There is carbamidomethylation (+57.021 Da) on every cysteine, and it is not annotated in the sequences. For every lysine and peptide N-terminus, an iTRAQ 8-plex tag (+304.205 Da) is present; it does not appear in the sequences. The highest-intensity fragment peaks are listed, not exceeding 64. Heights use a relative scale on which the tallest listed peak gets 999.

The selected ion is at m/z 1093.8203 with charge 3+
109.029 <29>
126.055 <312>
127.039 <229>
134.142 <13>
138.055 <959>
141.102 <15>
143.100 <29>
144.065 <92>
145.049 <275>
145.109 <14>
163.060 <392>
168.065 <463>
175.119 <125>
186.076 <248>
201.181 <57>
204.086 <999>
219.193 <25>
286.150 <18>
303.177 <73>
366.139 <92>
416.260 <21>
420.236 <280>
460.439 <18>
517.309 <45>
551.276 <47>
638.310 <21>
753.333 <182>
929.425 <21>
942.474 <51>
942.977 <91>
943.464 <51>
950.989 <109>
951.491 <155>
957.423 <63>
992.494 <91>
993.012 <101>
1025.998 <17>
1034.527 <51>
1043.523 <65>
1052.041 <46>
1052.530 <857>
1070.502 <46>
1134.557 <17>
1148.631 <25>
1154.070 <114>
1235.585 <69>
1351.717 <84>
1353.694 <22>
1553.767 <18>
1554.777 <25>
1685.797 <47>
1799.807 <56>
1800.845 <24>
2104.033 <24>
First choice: DMSDGFISN(+1378.48)LTIQR
Probability correct: 0.90
Next best: -
Modifications: an N-glycan of composition HexNAc2Hex6 on N9
Calculated monoisotopic mass: 3278.4424 Da
Precursor mass error: -1.0 ppm
Share of listed intensity explained: 68%
Cleavages seen: 10 of 13
Measured neutral mass: 3278.439 Da
Stretches of unproven order: G5-F6, S8-L10
Assignments: 138.055 (HexNAc fragment oxonium); 144.065 (HexNAc fragment oxonium); 168.065 (HexNAc-2H2O oxonium); 175.119 (y1); 186.076 (HexNAc-H2O oxonium); 204.086 (HexNAc oxonium); 286.150 (y2-NH3); 303.177 (y2); 366.139 (HexHexNAc oxonium); 416.260 (y3); 420.236 (b1); 517.309 (y4); 551.276 (b2); 638.310 (b3); 753.333 (b4); 929.425 (a6); 950.989 (Y0^2+); 951.491 (Y0^2+ isotope); 957.423 (b6); 1052.530 (Y1^2+); 1070.502 (b7); 1148.631 (y10); 1154.070 (Y2^2+); 2104.033 (Y1)

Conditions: The digestion used trypsin. Measured on Q Exactive.